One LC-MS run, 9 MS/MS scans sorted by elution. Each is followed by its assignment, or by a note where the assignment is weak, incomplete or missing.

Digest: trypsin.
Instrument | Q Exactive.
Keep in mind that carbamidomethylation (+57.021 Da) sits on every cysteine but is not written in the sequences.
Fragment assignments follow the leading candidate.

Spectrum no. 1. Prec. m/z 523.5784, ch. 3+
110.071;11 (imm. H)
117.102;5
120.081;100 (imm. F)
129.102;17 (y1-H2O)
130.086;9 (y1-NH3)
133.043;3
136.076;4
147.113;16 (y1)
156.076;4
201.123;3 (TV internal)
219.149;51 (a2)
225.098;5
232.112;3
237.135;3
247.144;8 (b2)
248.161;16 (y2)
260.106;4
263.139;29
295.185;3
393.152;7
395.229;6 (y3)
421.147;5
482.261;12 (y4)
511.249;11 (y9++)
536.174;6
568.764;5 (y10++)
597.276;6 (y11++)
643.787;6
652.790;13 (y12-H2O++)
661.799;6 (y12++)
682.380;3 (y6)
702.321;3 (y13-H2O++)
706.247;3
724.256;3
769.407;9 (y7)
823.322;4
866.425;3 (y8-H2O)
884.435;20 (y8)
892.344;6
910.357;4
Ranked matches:
1. FVEGN(deam)HDSTVSFTK (0.98)

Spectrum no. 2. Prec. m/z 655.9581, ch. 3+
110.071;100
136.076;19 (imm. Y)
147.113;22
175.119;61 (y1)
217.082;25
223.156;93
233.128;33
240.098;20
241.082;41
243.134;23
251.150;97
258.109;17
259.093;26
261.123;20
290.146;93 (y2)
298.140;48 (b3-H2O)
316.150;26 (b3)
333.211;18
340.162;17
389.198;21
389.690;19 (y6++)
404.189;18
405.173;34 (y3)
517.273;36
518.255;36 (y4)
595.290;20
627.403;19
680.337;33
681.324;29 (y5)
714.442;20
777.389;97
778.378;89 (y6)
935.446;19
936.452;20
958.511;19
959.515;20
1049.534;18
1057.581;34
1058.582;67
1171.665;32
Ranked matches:
1. VSEIEEEQEDPYLN(deam)DR (0.30)
2. VSEIEEEQ(deam)EDPYLNDR (0.10)
3. none of these (0.60)

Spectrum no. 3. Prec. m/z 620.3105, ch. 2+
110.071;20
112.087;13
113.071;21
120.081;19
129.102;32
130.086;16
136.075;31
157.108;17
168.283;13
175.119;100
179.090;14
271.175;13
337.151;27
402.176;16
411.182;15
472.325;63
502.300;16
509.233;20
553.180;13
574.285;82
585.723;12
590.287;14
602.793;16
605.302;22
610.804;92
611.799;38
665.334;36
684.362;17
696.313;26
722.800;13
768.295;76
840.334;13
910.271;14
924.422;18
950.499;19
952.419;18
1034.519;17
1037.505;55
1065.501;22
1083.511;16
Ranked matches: none found

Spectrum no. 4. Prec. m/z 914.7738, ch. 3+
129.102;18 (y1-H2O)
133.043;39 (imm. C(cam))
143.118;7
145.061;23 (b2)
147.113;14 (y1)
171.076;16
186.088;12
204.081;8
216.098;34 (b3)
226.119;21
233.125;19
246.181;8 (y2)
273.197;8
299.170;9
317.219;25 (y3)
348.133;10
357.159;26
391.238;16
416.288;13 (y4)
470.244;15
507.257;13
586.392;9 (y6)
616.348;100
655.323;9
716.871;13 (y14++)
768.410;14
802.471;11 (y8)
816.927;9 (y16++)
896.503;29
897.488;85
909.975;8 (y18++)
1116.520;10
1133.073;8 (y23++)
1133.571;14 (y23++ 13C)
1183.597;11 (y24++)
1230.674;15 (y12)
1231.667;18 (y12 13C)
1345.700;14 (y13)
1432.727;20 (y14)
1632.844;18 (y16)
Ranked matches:
1. SGACTGGGQFSVSLSN(deam)GKQDSEGIVAVK isolated at M+1 (0.90)

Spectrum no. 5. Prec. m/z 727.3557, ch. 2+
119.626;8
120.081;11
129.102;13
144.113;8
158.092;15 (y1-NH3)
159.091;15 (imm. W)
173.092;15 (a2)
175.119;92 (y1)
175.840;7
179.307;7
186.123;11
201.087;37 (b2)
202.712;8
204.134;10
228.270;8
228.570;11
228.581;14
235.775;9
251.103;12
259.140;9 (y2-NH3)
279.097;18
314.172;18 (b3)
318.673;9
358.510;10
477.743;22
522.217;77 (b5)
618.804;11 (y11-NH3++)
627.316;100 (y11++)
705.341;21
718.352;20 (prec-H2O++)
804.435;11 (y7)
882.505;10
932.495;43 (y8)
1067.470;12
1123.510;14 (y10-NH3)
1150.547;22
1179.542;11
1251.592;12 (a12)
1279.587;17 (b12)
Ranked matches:
1. AELADQAASWLTR + a sodium ion in place of a proton (+21.982 Da) (site open) (0.40)
2. none of these (0.60)

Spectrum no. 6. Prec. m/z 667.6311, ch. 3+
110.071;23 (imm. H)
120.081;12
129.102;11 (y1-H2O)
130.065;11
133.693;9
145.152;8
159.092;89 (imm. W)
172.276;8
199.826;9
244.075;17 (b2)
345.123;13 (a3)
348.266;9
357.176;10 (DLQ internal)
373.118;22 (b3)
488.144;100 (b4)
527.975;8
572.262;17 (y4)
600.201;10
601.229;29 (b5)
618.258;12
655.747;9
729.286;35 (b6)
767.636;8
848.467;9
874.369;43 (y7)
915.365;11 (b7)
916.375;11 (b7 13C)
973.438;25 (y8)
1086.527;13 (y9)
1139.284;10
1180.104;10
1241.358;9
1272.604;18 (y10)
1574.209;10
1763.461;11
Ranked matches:
1. (+26)-CGEDLQWLVGNMHCQK (0.90)

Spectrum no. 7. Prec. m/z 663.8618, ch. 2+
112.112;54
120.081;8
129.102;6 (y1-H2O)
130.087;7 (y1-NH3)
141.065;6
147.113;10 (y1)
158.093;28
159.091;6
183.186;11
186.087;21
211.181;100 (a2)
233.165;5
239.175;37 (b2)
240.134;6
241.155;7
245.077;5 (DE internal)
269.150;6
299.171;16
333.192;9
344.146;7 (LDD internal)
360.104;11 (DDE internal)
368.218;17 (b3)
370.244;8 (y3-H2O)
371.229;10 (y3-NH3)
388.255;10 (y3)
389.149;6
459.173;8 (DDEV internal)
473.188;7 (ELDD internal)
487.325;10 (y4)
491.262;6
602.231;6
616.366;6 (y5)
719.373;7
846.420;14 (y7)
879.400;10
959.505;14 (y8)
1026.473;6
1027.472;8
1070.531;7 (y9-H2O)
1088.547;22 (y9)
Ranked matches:
1. (+26)-VLELDDEVQIK (0.75)
2. none of these (0.25)

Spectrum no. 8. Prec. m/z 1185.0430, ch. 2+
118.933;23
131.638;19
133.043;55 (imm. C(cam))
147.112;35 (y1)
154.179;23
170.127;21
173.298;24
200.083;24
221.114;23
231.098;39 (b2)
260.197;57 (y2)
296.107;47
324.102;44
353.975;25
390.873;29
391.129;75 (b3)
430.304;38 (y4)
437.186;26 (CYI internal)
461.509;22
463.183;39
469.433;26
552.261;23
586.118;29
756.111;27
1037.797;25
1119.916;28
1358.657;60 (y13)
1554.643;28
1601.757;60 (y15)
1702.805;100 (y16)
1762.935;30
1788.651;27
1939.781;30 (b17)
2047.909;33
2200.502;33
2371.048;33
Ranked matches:
1. TECYITGWGETQGTFGEGLLK with a sodium ion in place of a proton (+21.982 Da) (unlocalised) (0.40)
2. none of these (0.60)

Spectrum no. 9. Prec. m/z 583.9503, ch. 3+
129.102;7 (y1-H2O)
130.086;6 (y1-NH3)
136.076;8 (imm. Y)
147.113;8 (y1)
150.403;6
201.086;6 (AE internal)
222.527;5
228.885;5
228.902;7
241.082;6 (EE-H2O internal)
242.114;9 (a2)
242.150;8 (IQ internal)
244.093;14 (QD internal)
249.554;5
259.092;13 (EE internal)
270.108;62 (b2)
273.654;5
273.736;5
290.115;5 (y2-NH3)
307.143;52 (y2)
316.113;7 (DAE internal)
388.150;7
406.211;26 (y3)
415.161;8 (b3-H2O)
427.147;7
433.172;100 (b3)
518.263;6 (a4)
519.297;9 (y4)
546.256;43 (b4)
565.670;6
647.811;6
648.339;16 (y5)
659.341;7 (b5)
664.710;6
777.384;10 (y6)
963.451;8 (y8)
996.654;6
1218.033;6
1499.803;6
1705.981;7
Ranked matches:
1. (+26)-ENYLIQDAEEIVCK (0.90)